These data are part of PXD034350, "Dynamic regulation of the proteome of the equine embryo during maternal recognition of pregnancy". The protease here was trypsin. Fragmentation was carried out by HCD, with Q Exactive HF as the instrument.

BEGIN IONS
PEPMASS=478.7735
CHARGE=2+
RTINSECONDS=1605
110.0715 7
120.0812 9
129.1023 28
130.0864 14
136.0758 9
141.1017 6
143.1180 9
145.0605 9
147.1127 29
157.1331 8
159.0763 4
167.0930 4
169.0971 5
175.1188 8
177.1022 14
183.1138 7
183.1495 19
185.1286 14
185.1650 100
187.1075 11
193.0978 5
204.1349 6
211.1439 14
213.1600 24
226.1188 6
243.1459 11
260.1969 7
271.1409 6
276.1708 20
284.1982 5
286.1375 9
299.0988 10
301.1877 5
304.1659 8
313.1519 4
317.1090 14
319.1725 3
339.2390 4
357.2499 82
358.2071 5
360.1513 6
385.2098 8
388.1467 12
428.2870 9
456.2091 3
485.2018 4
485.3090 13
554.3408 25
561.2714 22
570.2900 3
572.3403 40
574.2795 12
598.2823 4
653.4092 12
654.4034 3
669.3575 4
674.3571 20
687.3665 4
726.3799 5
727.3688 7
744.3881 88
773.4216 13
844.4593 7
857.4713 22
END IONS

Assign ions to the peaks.
147.1127 y1 +K; 260.1969 y2 +I; 357.2499 y3 +P; 428.2870 y4 +A; 485.3090 y5 +G; 572.3403 y6 +S; 744.3881 y7 +D[+57.0215]; 857.4713 y8 +L; 213.1600 b2 +VL; 385.2098 b3 +D[+57.0215]; 129.1023 y1-18; 130.0864 y1-17; 339.2390 y3-18; 726.3799 y7-18; 727.3688 y7-17; 185.1650 a2; 141.1017 int AP-28; 145.0605 int SG; 169.0971 int AP; 183.1495 int PI-28; 211.1439 int PI; 226.1188 int GAP; 286.1375 int LD[+57.0215]; 299.0988 int D[+57.0215]SG-18; 313.1519 int SGAP; 317.1090 int D[+57.0215]SG; 388.1467 int D[+57.0215]SGA

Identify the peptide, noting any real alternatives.
VLD[+57.0215]SGAPIK - probable

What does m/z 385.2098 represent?
Assignment for m/z 385.2098: b3, i.e. the first 3 residues (VLD), charge 1+.

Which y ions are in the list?
y1, y2, y3, y4, y5, y6, y7 and y8.

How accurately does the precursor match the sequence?
Expected m/z 478.7742; deviation -1.5 ppm.

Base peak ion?
Ion a2 is the peak at m/z 185.1650: the first 2 residues (VL), charge 1+, minus CO.